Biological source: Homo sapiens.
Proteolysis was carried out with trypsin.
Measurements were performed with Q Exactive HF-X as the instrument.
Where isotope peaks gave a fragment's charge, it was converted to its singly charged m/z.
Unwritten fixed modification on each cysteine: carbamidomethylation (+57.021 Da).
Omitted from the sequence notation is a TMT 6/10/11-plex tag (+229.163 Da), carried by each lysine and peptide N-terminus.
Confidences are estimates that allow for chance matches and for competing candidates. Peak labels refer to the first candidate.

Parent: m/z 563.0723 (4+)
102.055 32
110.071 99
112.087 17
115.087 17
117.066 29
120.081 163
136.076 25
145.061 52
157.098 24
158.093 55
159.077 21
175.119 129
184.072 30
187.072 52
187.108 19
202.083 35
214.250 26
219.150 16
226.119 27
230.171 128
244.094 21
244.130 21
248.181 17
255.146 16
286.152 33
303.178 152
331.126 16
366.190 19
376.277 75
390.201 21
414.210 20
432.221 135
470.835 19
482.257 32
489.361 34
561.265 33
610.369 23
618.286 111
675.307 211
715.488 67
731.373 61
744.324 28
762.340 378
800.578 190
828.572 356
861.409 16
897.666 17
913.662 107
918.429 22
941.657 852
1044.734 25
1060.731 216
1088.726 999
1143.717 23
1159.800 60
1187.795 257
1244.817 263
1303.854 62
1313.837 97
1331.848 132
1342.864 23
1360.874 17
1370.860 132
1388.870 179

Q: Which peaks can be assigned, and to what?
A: 175.119 y1, 303.178 y3, 432.221 y4, 561.265 y5, 618.286 y6, 675.307 y7, 762.340 y8, 861.409 y9, 918.429 y10, 715.488 b3, 828.572 b4, 941.657 b5, 1088.726 b6, 1187.795 b7, 1244.817 b8, 1331.848 b9, 1388.870 b10, 158.093 y1-17, 286.152 y3-17, 414.210 y4-18, 744.324 y8-18, 1313.837 b9-18, 1370.860 b10-18, 800.578 a4, 913.662 a5, 1060.731 a6, 1159.800 a7, 1303.854 a9, 1360.874 a10, 117.066 int. GS-28, 145.061 int. GS, 157.098 int. VG, 159.077 int. GE-28, 184.072 int. GSG-18, 187.072 int. GE, 187.108 int. VS, 202.083 int. GSG, 226.119 int. VGS-18, 244.094 int. GGE, 244.130 int. VGS, 331.126 int. SGGE, 102.055 imm E, 112.087 imm R-17, 120.081 imm F, 230.171 whole tag

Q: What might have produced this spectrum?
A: AKGILFVGSGVSGGEEGAR
Reliability: 0.99

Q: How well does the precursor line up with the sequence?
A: From the calculated m/z, 563.0718, an error of +0.9 ppm follows.

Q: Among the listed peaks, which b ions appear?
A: b3, b4, b5, b6, b7, b8, b9 and b10.

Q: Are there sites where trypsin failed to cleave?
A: The count is 1, after K2.

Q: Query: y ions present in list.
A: y1, y3, y4, y5, y6, y7, y8, y9 and y10.